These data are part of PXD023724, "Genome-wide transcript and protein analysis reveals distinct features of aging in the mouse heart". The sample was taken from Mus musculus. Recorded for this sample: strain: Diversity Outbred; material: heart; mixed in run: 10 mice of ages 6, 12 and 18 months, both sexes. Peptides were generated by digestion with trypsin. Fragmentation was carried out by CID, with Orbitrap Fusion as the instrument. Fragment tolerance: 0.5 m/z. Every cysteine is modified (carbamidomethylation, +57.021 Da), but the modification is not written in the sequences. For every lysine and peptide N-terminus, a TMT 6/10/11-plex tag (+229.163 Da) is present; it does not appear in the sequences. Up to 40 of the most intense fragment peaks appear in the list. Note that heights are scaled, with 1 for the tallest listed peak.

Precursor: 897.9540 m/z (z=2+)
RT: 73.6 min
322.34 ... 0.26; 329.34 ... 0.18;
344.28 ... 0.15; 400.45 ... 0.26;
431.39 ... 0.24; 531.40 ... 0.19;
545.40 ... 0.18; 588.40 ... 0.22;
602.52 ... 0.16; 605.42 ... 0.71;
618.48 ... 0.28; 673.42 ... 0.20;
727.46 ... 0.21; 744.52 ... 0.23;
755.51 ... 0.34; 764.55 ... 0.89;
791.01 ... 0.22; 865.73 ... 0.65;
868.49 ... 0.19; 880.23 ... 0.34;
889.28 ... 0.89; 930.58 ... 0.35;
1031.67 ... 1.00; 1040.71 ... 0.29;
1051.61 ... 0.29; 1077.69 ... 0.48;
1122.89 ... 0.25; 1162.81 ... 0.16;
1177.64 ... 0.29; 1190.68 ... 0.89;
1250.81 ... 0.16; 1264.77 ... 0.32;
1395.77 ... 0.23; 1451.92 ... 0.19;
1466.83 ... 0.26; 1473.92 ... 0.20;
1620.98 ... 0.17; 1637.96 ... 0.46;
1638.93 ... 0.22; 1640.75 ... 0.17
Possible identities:
* NSNGAAGEFLPGEFR: 99%
Mods: only the fixed ones; Chemical formula: C76[13C]4H120N21[15N]O25; Theoretical neutral mass: 1793.8900 Da; Mass error: +1.9 ppm; Share of listed intensity explained: 51%; Bonds covered: 11 of 14; Source protein: Ankyrin repeat domain-containing protein 1 (Ankrd1, Q9CR42); Residues: 15-29; Taxon: Mus musculus; Measured neutral mass: 1793.893 Da
Ions assigned: y2 322.34, b1 344.28, b2 431.39, b3 545.40, y5-17 or y11-18^2 588.40, b4 602.52, y5 605.42, b5 673.42, b6-17 727.46, b6 744.52, y7 865.73, prec-18^2 889.28, b8 930.58, y9 1051.61, b9 1077.69, b10 1190.68, y12 1250.81, y14 1451.92, b13 1473.92, b14 1620.98